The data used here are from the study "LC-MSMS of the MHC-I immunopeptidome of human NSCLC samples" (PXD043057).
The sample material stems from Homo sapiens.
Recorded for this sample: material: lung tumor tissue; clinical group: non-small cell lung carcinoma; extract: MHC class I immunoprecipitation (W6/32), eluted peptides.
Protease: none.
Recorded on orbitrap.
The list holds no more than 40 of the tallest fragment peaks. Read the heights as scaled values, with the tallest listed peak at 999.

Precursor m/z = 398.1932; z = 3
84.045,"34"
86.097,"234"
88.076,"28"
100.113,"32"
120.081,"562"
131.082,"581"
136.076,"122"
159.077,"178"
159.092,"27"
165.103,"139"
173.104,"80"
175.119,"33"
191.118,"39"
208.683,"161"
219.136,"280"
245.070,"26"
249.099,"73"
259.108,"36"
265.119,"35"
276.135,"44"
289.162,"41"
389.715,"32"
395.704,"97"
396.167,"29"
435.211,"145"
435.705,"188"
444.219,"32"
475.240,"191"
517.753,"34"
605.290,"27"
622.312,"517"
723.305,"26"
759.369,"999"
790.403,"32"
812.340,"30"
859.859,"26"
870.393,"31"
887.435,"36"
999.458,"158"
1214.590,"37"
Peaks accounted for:
175.119 → y1 +R
289.162 → y2 +N
475.240 → y3 +W
622.312 → y4 +F
759.369 → y5 +H
887.435 → y6 +Q
444.219 → y6++
517.753 → y7++ +F
159.077 → b2 +SA
605.290 → y4-NH3
870.393 → y6-NH3
435.705 → y6-NH3++
131.082 → a2
276.135 → int(FQ)
84.045 → immonium Q-NH3
120.081 → immonium F
159.092 → immonium W
Candidates:
1. SAFQHFWNR [99%]
Elemental formula: C56H73N17O13
Monoisotopic mass: 1191.5574 Da
Precursor mass error: +0.3 ppm
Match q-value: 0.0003
Species: Homo sapiens
Measured neutral mass: 1191.558 Da
Residues whose order the peaks leave open: S1-A2